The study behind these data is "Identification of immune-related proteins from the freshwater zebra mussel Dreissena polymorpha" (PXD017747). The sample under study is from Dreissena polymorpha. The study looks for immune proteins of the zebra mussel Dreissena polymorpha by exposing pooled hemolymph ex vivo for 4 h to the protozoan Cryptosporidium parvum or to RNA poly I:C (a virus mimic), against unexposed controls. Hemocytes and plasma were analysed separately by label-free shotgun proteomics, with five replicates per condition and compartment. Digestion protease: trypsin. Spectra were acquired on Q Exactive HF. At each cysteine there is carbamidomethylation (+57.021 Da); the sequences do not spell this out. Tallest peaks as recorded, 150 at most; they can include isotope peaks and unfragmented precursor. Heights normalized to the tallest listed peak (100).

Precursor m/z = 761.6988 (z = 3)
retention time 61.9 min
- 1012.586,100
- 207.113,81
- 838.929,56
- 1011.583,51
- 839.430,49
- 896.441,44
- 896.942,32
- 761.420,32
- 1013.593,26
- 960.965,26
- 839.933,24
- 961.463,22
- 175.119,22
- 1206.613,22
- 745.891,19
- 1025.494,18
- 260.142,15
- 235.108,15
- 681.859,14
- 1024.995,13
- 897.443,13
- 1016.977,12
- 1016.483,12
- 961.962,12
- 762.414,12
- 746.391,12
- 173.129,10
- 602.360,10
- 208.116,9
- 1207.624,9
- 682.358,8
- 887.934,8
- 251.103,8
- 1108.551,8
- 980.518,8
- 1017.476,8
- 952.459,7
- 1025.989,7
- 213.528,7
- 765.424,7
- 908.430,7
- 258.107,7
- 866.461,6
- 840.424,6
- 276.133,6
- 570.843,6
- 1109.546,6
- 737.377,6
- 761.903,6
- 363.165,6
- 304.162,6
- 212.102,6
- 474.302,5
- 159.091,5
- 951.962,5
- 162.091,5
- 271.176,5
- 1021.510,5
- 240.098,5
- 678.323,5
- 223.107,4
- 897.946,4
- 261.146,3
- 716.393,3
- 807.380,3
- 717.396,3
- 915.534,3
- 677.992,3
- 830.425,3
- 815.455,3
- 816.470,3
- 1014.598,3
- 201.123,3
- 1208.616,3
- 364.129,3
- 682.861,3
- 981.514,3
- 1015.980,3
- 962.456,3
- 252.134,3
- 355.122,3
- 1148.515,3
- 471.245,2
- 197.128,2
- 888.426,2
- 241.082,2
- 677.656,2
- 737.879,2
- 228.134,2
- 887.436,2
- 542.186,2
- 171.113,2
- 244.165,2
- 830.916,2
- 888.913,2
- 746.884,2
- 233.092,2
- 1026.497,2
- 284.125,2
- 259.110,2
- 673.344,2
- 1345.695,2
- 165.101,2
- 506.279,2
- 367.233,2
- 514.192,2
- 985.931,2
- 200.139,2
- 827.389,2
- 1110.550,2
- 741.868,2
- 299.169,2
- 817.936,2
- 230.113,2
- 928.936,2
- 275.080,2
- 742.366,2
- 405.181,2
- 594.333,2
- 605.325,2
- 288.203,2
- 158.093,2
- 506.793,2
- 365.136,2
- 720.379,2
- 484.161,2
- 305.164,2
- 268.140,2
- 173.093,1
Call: SFQEN[+0.9840]WQRPENTYQSVIR (99%)
Modified residues: deamidation on N5
Formula: C100H147N29O33
Theoretical neutral mass: 2282.0716 Da
Precursor mass error: +1.3 ppm
Bonds covered: 13 of 17
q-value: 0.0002
Order not shown by the fragments: S1-F2, P9-E10, N11-T12, S15-V16
Marked peaks: y1-17 = 158.09, immonium W = 159.09, y1 = 175.12, a2 = 207.11, a2+i = 208.12, int(QE-28) = 230.11, b2 = 235.11, int(QE-18) = 240.10, int(QE) = 258.11, int(QE)+i = 259.11, y2-17 = 271.18, int(FQ) = 276.13, y2 = 288.20, b3 = 363.17, int(WQR) = 471.25, y4 = 474.30, y5 = 602.36, y11-17^2 = 673.34, y11^2 = 681.86, y11^2+i = 682.36, y11^2+2i = 682.86, y12-17^2 = 737.38, y12-17^2+i = 737.88, y12^2 = 745.89, y12^2+i = 746.39, y6 = 765.42, y13-17^2 = 830.43, y13^2 = 838.93, y13^2+i = 839.43, y13^2+2i = 839.93, y14-18^2 = 887.44, y14-17^2 = 887.93, y14^2 = 896.44, y14^2+i = 896.94, y14^2+2i = 897.44, y14^2+3i = 897.95, y15-18^2 = 951.96, y15-17^2 = 952.46, y15^2 = 960.97, y15^2+i = 961.46, y15^2+2i = 961.96, y15^2+3i = 962.46, y8 = 980.52, y8+i = 981.51, y16-18^2 = 1015.98, y16-17^2 = 1016.48, y16-17^2+i = 1016.98, y16-17^2+2i = 1017.48, y16^2 = 1025.00, y16^2+i = 1025.49, y16^2+2i = 1025.99, y16^2+3i = 1026.50, y10 = 1206.61, y10+i = 1207.62, y11-17 = 1345.70